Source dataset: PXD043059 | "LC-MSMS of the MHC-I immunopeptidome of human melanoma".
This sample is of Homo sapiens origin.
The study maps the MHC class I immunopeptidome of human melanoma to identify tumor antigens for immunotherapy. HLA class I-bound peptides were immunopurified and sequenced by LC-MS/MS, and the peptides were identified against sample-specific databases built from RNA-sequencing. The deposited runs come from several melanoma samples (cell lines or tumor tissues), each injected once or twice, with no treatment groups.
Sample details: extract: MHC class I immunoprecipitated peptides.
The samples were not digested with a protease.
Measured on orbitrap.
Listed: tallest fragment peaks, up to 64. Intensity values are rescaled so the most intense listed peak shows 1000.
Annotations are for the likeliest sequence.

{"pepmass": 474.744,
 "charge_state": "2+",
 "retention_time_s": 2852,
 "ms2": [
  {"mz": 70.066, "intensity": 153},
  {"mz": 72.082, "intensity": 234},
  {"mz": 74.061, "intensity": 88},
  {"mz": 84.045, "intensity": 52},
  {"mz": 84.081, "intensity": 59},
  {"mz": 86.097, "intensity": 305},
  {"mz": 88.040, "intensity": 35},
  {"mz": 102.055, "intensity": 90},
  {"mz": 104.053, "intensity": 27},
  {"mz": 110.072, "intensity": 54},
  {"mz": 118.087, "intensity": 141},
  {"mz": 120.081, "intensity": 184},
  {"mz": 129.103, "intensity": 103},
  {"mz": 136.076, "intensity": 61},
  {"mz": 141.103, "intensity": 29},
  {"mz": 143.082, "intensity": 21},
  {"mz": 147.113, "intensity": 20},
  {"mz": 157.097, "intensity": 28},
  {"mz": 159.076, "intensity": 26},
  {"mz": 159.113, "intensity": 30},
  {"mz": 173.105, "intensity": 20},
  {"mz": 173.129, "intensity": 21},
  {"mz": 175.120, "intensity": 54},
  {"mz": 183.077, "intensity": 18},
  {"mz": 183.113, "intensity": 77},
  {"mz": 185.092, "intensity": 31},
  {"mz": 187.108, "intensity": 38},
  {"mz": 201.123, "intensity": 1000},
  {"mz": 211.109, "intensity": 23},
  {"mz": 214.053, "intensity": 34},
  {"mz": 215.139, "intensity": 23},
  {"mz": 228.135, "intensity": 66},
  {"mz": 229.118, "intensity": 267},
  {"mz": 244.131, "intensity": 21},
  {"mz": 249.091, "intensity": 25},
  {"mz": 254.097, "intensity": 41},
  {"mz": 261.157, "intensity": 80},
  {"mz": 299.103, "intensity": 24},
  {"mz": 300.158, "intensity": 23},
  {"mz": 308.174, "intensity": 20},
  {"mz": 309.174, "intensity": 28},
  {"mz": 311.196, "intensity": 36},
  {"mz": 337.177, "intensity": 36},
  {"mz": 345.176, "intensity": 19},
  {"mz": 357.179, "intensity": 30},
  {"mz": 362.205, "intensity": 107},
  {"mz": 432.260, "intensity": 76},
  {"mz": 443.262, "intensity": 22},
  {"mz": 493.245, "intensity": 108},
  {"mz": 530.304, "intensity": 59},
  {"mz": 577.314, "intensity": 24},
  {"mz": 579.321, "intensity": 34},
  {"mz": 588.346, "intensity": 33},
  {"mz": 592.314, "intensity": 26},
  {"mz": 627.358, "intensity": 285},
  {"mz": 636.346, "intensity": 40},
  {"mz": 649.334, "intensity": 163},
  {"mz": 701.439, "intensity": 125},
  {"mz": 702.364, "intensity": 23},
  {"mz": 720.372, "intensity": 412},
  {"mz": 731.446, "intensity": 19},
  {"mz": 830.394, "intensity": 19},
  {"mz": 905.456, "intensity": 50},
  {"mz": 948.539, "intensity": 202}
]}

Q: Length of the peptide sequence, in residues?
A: A total of 9 residues.

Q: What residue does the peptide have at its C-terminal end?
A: Residue: lysine (K).

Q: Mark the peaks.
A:
147.113 y(1)
261.157 y(2)
362.205 y(3)
493.245 y(4)
592.314 y(5)
649.334 y(6)
720.372 y(7)
229.118 b(2)
300.158 b(3)
357.179 b(4)
129.103 y(1)-H2O
244.131 y(2)-NH3
345.176 y(3)-NH3
702.364 y(7)-H2O
211.109 b(2)-H2O
88.040 a(1)
201.123 a(2)
157.097 int GV
228.135 int AGV
72.082 immonium V
74.061 immonium T
84.081 immonium K-NH3
86.097 immonium L/I
104.053 immonium M

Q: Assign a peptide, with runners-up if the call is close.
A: DIAGVMTNK
Estimated confidence: secure, 99%
Not ruled out: none in contention

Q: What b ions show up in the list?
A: b2, b3 and b4.

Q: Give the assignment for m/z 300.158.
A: m/z 300.158 is identified as b(3), representing the first 3 residues (DIA), charge 1+.

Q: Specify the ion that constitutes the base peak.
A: The peak at m/z 201.123 is a(2): the first 2 residues (DI), charge 1+, minus CO.

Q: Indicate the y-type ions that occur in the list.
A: y1, y2, y3, y4, y5, y6 and y7.